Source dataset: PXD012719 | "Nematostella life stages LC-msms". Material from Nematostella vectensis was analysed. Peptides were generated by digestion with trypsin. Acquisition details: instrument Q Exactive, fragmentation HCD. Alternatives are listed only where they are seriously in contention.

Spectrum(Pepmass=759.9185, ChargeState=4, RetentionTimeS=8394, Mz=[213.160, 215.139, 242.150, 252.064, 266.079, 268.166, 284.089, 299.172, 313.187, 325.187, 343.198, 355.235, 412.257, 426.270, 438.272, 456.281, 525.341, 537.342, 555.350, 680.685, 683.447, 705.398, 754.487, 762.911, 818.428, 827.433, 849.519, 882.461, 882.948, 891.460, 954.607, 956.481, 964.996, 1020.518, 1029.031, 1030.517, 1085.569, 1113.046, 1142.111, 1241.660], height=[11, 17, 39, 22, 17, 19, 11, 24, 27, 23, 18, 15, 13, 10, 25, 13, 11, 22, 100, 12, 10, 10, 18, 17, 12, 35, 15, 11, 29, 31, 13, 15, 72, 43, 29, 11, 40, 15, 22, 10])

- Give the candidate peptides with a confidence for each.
  1. GLATLVAQLLQFQEDNFGHTVAKPPLTK	very strong, 99%

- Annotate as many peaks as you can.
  {"y6": 683.447, "y7": 754.487, "y9": 954.607, "y13++": 705.398, "y14++": 762.911, "y15++": 827.433, "y16++": 891.460, "y17++": 964.996, "y18++": 1029.031, "y19++": 1085.569, "b3": 242.150, "b4": 343.198, "b5": 456.281, "b6": 555.350, "b23++": 1241.660, "y15-H2O++": 818.428, "y16-H2O++": 882.461, "y16-NH3++": 882.948, "y17-NH3++": 956.481, "y18-NH3++": 1020.518, "b4-H2O": 325.187, "b5-H2O": 438.272, "b6-H2O": 537.342, "b9-H2O": 849.519, "int(LV)": 213.160, "int(TL)": 215.139, "int(VAQ)": 299.172, "int(AQL)": 313.187, "int(QLL)": 355.235, "int(LVAQ)": 412.257, "int(AQLL)": 426.270}

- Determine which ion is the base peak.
  m/z 555.350 is b6: the first 6 residues (GLATLV), charge 1+.